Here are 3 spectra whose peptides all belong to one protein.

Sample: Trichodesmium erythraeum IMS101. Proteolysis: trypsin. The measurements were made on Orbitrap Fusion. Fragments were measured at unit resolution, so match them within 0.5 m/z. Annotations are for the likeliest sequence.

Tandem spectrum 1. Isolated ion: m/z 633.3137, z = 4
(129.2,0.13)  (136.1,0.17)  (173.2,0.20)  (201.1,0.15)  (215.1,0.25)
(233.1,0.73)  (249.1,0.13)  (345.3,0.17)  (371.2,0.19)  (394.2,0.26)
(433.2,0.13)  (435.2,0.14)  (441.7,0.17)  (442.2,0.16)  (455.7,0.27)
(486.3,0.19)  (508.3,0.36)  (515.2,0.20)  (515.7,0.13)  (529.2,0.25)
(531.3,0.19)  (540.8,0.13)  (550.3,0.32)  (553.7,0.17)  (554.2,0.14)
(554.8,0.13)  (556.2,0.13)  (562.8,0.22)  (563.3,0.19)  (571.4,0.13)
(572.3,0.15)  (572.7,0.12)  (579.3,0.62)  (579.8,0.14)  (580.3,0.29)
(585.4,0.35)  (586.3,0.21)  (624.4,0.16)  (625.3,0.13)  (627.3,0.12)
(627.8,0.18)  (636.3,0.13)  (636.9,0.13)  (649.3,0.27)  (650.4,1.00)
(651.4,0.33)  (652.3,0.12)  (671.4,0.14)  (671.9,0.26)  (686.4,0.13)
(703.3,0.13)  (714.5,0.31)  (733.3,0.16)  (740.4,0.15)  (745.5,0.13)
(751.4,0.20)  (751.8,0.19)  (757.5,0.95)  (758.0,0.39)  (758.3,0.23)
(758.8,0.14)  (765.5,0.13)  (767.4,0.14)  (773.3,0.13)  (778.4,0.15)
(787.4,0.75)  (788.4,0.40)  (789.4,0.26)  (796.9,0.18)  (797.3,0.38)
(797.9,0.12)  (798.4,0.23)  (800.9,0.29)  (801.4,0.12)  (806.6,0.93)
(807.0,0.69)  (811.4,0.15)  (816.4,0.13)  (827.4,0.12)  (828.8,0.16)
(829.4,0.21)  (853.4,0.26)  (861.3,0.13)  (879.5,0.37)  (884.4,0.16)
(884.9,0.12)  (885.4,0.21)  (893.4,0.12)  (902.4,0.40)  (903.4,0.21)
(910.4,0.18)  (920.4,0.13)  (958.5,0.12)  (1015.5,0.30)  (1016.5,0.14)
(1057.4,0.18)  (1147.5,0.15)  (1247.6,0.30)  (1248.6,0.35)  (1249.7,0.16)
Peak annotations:
m/z 136.1: Imm-Y
m/z 215.1: y_2-NH3
m/z 233.1: a_2
m/z 345.3: y_3
m/z 508.3: y_4
m/z 579.3: y_5
m/z 624.4: y_11++
m/z 650.4: y_6
m/z 651.4: y_6 isotope
m/z 714.5: y_18+++
m/z 757.5: y_19+++
m/z 787.4: y_7
m/z 788.4: y_7 isotope
m/z 806.6: y_20+++ or b_13-NH3++
m/z 829.4: y_14++
m/z 884.4: y_8-H2O
m/z 885.4: y_8-NH3
m/z 902.4: y_8
m/z 903.4: y_8 isotope
m/z 1015.5: y_9
m/z 1247.6: y_11
Leading candidate: IFEETRPC(cam)HITMLDHAAYLGR [near certain]

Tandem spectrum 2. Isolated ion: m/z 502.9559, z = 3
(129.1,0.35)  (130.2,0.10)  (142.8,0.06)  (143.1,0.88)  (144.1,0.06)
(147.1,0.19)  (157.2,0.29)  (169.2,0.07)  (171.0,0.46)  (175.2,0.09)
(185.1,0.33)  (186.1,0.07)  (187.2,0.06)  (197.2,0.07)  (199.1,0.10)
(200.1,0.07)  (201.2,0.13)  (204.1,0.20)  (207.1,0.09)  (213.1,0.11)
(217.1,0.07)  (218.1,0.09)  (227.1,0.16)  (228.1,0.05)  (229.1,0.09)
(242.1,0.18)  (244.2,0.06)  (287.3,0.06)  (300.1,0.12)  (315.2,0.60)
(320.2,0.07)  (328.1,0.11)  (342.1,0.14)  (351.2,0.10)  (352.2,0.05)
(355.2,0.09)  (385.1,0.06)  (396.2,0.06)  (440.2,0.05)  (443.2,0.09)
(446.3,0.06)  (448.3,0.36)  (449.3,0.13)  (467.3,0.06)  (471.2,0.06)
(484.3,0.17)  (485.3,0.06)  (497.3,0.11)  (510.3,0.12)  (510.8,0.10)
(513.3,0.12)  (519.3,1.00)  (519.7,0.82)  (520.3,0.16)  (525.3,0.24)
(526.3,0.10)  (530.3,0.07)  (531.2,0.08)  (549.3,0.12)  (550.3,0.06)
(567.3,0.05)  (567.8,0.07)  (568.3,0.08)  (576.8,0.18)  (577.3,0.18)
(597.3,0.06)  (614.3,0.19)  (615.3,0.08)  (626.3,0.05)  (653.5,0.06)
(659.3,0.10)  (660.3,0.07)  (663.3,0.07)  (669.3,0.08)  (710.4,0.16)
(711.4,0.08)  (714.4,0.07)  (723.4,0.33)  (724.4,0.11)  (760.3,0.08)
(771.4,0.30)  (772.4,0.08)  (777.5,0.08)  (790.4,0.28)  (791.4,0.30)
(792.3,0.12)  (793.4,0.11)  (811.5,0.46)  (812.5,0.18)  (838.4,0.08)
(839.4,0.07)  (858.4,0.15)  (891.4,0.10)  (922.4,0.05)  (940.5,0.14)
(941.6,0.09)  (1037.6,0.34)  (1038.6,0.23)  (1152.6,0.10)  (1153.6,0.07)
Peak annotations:
m/z 129.1: y_1-H2O
m/z 143.1: a_2
m/z 147.1: y_1
m/z 171.0: b_2
m/z 201.2: y_2-NH3
m/z 218.1: y_2
m/z 242.1: b_3
m/z 315.2: y_3
m/z 355.2: b_4
m/z 484.3: y_14+++
m/z 497.3: precursor-H2O+++
m/z 519.3: y_10++
m/z 525.3: y_5
m/z 526.3: y_5 isotope
m/z 531.2: b_11-H2O++
m/z 549.3: b_6-H2O
m/z 550.3: b_6-H2O isotope
m/z 567.3: b_6
m/z 567.8: y_11-H2O++
m/z 576.8: y_11++
m/z 653.5: y_6
m/z 710.4: y_7
m/z 711.4: y_7 isotope
m/z 811.5: y_8
m/z 812.5: y_8 isotope
m/z 940.5: y_9
m/z 941.6: y_9 isotope
m/z 1037.6: y_10
m/z 1038.6: y_10 isotope
m/z 1152.6: y_11
m/z 1153.6: y_11 isotope
Leading candidate: GLAIDPETGKPIPAK [near certain]

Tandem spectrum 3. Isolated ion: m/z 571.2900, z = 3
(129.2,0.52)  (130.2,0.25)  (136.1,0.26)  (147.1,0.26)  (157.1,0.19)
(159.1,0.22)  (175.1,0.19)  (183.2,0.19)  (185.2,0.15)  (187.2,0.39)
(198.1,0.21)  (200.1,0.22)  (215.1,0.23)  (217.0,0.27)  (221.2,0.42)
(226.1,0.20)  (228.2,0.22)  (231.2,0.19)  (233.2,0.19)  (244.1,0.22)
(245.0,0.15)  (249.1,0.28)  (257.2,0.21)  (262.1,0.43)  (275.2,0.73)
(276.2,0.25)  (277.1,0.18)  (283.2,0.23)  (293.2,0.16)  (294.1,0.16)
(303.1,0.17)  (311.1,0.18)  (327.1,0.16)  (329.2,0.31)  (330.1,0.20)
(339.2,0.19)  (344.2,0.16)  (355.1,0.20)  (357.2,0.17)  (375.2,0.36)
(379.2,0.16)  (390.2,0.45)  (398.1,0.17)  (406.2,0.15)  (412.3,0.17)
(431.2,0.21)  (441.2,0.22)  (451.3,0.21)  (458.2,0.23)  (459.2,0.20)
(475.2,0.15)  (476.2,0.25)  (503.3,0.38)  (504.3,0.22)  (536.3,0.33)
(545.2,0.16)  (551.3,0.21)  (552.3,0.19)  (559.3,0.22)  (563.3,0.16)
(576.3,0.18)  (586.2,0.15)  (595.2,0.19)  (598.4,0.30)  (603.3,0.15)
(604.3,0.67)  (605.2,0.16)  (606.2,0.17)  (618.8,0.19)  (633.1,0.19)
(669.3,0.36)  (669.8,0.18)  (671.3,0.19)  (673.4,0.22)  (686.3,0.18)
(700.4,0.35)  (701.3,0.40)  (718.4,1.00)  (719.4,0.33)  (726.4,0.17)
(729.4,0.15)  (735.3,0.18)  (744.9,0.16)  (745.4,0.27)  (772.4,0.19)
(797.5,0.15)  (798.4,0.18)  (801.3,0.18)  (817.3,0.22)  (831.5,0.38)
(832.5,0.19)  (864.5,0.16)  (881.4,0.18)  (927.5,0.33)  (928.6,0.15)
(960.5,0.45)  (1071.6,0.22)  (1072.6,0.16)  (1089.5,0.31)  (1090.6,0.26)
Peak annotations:
m/z 147.1: y_1
m/z 257.2: y_2-H2O
m/z 262.1: b_2
m/z 275.2: y_2
m/z 357.2: b_3-H2O
m/z 375.2: b_3
m/z 390.2: y_3
m/z 441.2: b_7++
m/z 458.2: b_4-H2O
m/z 476.2: b_4
m/z 503.3: y_4
m/z 545.2: y_9++
m/z 604.3: y_5
m/z 605.2: y_5 isotope
m/z 606.2: b_5-NH3
m/z 618.8: y_10++
m/z 669.3: y_11++
m/z 701.3: y_6-NH3
m/z 718.4: y_6
m/z 735.3: b_6-NH3
m/z 831.5: y_7
m/z 832.5: y_7 isotope
m/z 881.4: b_7
m/z 960.5: y_8
m/z 1089.5: y_9
m/z 1090.6: y_9 isotope
Leading candidate: M(ox)NITFEELNTIDKK [near certain]

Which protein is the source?
DUF4346 domain-containing protein (Tery_0034, Q11AC0).

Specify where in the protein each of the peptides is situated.
MNITFEELNTIDKK (1-14), GLAIDPETGKPIPAK (52-66), IFEETRPCHITMLDHAAYLGR (89-109).

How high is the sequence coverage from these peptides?
In residues: 50 of 127, or 39%.